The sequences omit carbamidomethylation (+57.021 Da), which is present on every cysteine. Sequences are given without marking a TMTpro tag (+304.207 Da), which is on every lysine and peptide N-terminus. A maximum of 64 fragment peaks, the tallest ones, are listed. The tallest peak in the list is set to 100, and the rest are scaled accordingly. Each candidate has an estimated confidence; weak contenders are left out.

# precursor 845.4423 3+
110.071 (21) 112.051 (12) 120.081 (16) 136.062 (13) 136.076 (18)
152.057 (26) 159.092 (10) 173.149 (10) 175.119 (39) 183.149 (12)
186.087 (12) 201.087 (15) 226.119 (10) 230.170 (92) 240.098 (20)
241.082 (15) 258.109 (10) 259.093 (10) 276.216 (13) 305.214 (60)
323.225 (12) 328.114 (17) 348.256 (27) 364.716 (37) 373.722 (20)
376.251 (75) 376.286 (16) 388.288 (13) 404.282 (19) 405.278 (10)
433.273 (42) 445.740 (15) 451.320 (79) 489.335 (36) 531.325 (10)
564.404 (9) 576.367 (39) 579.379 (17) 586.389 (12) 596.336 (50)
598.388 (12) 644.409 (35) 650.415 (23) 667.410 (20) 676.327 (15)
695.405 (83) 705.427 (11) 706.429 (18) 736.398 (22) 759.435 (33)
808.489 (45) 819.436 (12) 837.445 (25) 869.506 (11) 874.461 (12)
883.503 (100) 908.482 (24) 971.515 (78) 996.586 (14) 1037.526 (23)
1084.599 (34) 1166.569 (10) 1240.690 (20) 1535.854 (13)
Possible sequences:
1. ALSCTAEEQGVLPDDLSGVIR, very high
Modifications: only the fixed ones
Chemical formula: C101[13C]7H181N27[15N]2O38S
Monoisotopic mass: 2533.3019 Da
Mass error: +1.3 ppm
Share of listed intensity explained: 37%
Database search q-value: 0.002
Species: Homo sapiens
Observed mass: 2533.305 Da
Peptide ends: one end was not made by the enzyme
Order not shown by the fragments: G10-V11, S17-I20
Assignments:
- 175.119: y1
- 305.214: intact tag
- 328.114: internal-PDD
- 348.256: a1
- 376.251: b1
- 489.335: b2
- 531.325: y5
- 576.367: b3
- 644.409: y6
- 736.398: b4
- 759.435: y7
- 819.436: b5-H2O
- 837.445: b5
- 874.461: y8
- 908.482: b6
- 971.515: y9
- 1037.526: b7
- 1084.599: y10
- 1166.569: b8
- 1240.690: y12

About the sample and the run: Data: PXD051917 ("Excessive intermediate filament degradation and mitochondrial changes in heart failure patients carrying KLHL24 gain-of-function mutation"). Sampled organism(s): Homo sapiens. Protease used: trypsin. Mass spectrometer Orbitrap Exploris 480, fragmentation HCD.